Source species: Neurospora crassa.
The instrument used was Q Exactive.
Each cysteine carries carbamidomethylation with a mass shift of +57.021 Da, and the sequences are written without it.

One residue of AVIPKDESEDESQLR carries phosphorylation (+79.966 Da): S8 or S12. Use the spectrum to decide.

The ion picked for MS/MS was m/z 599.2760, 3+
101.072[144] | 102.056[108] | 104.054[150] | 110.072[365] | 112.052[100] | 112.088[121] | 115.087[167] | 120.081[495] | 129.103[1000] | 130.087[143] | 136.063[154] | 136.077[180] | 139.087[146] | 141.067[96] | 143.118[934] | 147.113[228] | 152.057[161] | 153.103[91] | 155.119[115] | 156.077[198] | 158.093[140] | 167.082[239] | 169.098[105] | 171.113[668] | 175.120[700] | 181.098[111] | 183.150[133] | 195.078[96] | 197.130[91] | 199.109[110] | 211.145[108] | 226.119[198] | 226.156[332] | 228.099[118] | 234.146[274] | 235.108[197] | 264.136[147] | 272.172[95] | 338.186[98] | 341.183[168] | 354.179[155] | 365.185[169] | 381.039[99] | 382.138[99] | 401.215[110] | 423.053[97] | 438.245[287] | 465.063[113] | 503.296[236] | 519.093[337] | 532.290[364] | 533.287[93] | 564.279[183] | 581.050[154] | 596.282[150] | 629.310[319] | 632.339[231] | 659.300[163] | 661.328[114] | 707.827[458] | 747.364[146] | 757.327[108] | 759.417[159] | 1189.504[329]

Localized to S8: AVIPKDES[+79.9663]EDESQLR. Modification at S8 explains y4 at 503.296, y5 at 632.339 and y6 at 747.364; modification at S12 does not.

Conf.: confident
Annotation: 101.072 Imm-Q, 102.056 Imm-E, 112.088 Imm-R-NH3, 143.118 a2, 153.103 b2-H2O, 158.093 y1-NH3, 171.113 b2, 175.120 y1, 341.183 int PKD, 365.185 y6-H2O(2+), 503.296 y4, 632.339 y5, 659.300 y11-H3PO4(2+), 707.827 y12-H3PO4(2+), 747.364 y6, 1189.504 y10-H3PO4